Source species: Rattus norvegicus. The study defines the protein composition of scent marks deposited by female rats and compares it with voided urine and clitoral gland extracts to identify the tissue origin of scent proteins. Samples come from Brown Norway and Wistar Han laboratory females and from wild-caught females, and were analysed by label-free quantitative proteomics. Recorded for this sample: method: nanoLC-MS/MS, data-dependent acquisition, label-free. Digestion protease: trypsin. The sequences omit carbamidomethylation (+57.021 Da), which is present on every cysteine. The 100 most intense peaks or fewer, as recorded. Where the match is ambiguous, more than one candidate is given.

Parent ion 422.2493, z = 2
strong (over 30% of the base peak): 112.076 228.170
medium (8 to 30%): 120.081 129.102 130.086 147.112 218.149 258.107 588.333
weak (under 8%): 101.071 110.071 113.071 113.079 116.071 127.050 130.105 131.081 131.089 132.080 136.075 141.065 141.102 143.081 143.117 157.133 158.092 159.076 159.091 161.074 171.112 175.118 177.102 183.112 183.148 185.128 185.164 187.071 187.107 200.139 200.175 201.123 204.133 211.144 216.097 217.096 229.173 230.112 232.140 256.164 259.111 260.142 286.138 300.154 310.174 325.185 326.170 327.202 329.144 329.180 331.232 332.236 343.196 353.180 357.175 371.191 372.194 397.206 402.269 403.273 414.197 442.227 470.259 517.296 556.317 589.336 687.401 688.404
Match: (fo)-KVADALAK [0.80]; alternatively K(fo)VADALAK [0.05]
Measured neutral mass: 842.484 Da
What each peak is, assuming the first: 147.112 [y1], 218.149 [y2], 331.232 [y3], 402.269 [y4], 517.296 [y5], 588.333 [y6], 687.401 [y7], 256.164 [b2], 327.202 [b3], 442.227 [b4], 130.086 [y1-NH3], 200.139 [y2-H2O], 201.123 [y2-NH3], 310.174 [b3-NH3], 129.102 [a1], 228.170 [a2], 143.117 [internal VA-CO], 157.133 [internal AL-CO], 159.076 [internal AD-CO], 171.112 [internal VA], 185.128 [internal AL], 187.071 [internal AD], 258.107 [internal ADA], 286.138 [internal VAD], 300.154 [internal DAL], 357.175 [internal VADA], 371.191 [internal ADAL], 130.105 [a1 M+1], 131.089 [y1-NH3 M+1], 229.173 [a2 M+1], 259.111 [internal ADA M+1], 332.236 [y3 M+1], 372.194 [internal ADAL M+1], 403.273 [y4 M+1], 589.336 [y6 M+1], 688.404 [y7 M+1]